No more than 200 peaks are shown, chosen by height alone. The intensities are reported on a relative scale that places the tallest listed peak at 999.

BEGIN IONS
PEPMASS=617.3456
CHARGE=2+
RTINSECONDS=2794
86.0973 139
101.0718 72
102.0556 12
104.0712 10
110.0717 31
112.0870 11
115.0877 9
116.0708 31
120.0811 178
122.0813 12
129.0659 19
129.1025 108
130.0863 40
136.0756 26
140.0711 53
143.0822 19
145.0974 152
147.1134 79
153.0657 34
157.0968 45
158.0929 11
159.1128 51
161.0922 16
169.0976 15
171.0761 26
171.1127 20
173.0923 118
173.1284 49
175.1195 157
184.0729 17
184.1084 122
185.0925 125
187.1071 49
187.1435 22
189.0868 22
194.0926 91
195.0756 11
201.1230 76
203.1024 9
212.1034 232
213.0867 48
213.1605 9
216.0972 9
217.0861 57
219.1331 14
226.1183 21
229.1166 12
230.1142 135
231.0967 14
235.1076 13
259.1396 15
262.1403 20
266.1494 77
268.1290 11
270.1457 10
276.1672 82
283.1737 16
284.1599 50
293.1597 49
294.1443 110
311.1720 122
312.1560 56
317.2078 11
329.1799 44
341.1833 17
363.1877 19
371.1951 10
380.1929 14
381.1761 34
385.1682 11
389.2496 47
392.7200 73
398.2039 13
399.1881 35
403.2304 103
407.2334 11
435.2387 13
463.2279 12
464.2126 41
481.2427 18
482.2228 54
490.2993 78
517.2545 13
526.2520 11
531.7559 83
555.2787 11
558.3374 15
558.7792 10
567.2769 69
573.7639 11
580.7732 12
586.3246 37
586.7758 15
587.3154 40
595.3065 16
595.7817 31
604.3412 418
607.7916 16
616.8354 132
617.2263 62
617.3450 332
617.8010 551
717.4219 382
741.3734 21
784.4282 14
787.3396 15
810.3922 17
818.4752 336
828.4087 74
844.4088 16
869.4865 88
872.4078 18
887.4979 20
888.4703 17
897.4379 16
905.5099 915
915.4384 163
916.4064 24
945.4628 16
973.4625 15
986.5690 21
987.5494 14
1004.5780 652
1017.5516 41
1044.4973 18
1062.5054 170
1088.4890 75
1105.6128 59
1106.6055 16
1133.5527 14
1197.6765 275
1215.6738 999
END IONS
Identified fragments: 175.1195 y1+, 276.1672 y2+, 389.2496 y3+, 490.2993 y4+, 604.3412 y5+, 717.4219 y6+, 818.4752 y7+, 905.5099 y8+, 1004.5780 y9+, 1105.6128 y10+, 230.1142 b2+, 329.1799 b3+, 517.2545 b5+, 158.0929 y1-NH3+, 259.1396 y2-NH3+, 586.3246 y5-H2O+, 587.3154 y5-NH3+, 887.4979 y8-H2O+, 888.4703 y8-NH3+, 986.5690 y9-H2O+, 987.5494 y9-NH3+, 212.1034 b2-H2O+, 213.0867 b2-NH3+, 311.1720 b3-H2O+, 312.1560 b3-NH3+, 398.2039 b4-H2O+, 399.1881 b4-NH3+, 828.4087 b8-NH3+, 101.0718 a1+, 617.3450 precursor++, 159.1128 int. VS-CO, 161.0922 int. ST-CO, 169.0976 int. VS-H2O, 171.0761 int. ST-H2O, 173.1284 int. TV-CO, 187.1071 int. VS, 189.0868 int. ST, 201.1230 int. TV, 216.0972 int. NT, 86.0973 Imm-L/I, 112.0870 Imm-R-NH3
Leading candidate: QTVSTINTITR
Certainty: 0.99
Theoretical neutral mass: 1232.6725 Da
Precursor error: +3.4 ppm
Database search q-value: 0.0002
Taxon: Homo sapiens
Observed mass: 1232.677 Da
Stretches of unproven order: none

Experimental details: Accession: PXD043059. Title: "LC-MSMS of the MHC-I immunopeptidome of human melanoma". The sample was prepared from Homo sapiens. Experimental condition: extract: MHC class I immunoprecipitated peptides. Proteolytic digestion was not part of the sample preparation. Acquisition instrument: orbitrap.